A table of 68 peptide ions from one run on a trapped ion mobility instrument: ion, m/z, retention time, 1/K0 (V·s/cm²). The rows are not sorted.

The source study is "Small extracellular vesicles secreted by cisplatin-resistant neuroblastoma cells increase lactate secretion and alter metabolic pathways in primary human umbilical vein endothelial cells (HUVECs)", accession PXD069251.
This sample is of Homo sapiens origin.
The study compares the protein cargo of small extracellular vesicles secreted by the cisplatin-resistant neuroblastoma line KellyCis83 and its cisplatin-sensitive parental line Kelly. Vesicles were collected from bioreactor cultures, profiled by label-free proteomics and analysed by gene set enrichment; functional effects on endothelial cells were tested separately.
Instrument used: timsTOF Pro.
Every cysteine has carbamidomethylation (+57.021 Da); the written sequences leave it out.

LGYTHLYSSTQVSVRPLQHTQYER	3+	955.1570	25.8	1.087
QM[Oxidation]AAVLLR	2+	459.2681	19.0	0.842
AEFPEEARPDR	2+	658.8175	14.3	0.913
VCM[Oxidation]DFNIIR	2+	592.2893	29.0	0.892
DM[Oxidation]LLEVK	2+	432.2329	23.0	0.805
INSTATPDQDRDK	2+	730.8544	9.1	0.972
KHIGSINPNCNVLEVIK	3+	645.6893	28.4	0.819
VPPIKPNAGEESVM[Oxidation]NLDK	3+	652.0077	23.0	0.843
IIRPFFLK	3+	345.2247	33.6	0.724
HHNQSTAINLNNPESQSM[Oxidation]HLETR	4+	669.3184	16.4	0.904
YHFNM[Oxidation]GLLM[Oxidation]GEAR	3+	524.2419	24.8	0.773
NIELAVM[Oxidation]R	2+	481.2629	21.7	0.822
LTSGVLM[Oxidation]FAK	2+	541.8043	29.9	0.858
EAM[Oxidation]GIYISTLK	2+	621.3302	28.9	0.930
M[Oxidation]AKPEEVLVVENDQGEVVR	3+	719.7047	27.0	0.977
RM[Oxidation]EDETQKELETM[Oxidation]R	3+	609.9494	10.1	0.858
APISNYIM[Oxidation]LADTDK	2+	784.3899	35.0	1.026
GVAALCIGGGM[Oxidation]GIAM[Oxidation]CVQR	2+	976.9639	32.9	1.131
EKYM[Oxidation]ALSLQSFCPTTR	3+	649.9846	32.5	0.852
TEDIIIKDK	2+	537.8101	14.5	0.862
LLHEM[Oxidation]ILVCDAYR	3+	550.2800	28.6	0.797
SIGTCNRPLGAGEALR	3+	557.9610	19.4	0.809
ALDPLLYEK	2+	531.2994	31.9	0.873
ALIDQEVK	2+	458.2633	18.6	0.805
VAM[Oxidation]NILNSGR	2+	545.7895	17.2	0.855
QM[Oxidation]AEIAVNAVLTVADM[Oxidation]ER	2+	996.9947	43.0	1.146
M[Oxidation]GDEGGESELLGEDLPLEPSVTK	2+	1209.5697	43.3	1.247
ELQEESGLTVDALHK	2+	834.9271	25.6	1.101
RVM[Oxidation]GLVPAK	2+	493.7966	11.3	0.839
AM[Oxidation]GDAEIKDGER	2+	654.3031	9.4	0.965
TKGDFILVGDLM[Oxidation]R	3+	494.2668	33.4	0.806
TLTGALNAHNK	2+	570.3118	11.5	0.921
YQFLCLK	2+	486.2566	33.5	0.822
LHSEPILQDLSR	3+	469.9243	27.2	0.738
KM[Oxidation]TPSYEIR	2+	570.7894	11.3	0.875
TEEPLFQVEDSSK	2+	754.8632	29.7	0.995
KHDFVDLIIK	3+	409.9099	30.1	0.740
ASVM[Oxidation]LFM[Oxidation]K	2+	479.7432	22.4	0.799
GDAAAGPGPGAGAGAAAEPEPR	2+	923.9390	16.3	1.065
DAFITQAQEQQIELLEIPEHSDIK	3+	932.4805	47.0	1.115
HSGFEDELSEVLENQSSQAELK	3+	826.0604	42.6	0.923
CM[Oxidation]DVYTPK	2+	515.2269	12.3	0.837
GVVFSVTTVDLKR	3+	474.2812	32.4	0.796
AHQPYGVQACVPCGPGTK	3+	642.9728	19.4	0.830
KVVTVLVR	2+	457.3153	15.1	0.811
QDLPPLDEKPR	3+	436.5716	18.8	0.782
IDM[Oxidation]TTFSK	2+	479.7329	14.3	0.801
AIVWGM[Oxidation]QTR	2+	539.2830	20.6	0.841
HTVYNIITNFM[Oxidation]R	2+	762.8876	32.4	0.995
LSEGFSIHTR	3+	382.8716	18.4	0.742
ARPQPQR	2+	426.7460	8.8	0.699
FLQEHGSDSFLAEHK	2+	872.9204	20.7	1.103
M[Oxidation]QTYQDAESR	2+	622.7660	9.8	0.899
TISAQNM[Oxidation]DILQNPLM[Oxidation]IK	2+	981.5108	39.9	1.141
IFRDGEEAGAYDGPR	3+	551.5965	17.8	0.834
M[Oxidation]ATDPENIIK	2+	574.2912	21.5	0.872
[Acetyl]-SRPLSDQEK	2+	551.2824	10.3	0.884
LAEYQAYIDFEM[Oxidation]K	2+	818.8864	37.0	1.046
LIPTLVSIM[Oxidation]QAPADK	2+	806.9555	38.6	1.046
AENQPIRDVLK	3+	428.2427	18.6	0.735
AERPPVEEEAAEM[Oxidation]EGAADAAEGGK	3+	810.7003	20.1	0.911
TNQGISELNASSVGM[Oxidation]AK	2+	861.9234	22.7	1.090
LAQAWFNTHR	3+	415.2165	21.7	0.724
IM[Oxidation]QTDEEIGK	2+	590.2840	12.1	0.882
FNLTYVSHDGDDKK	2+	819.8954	18.4	1.078
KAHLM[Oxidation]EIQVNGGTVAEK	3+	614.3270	15.6	0.849
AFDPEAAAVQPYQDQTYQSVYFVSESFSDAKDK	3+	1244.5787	47.6	1.125
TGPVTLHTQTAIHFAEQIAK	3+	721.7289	34.4	0.977